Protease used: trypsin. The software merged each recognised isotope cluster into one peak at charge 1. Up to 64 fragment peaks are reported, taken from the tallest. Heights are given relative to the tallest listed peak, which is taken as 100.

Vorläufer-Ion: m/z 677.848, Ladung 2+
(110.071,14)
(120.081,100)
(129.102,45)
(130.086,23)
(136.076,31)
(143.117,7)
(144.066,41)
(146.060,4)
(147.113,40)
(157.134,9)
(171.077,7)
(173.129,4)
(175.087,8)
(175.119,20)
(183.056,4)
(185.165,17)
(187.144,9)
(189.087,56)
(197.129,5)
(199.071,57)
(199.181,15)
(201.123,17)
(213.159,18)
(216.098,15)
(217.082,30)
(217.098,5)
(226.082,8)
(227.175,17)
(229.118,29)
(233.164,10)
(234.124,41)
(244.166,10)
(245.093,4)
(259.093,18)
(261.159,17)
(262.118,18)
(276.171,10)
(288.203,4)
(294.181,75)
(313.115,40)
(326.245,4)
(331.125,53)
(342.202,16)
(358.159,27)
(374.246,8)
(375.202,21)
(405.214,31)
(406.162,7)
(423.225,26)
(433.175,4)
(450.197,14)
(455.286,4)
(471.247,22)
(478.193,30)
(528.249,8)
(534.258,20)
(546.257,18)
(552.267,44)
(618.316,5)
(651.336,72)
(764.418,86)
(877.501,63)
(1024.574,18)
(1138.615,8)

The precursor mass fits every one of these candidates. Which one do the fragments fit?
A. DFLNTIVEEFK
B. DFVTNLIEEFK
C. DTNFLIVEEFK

Answer C: DTNFLIVEEFK. Matched b and y ion counts: 6 for A, 4 for B and 12 for C.

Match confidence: 99%
Ions assigned:
y1 +K 147.113
y2 +F 294.181
y3 +E 423.225
y4 +E 552.267
y5 +V 651.336
y6 +I 764.418
y7 +L 877.501
y8 +F 1024.574
y9 +N 1138.615
b2 +DT 217.082
b3 +N 331.125
b4 +F 478.193
y1-H2O 129.102
y1-NH3 130.086
y2-H2O 276.171
y3-H2O 405.214
y4-H2O 534.258
b2-H2O 199.071
b3-H2O 313.115
a2 189.087
a4 450.197
internal IV-CO 185.165
internal LI-CO 199.181
internal VE-CO 201.123
internal IV 213.159
internal TN 216.098
internal LI 227.175
internal VE 229.118
internal FL-CO 233.164
internal NF-CO 234.124
internal EE 259.093
internal FL 261.159
internal NF 262.118
internal LIV 326.245
internal IVE 342.202
internal VEE 358.159
internal FLI 374.246
internal NFL 375.202
internal EEF 406.162
internal LIVE 455.286
internal IVEE 471.247
imm(F) 120.081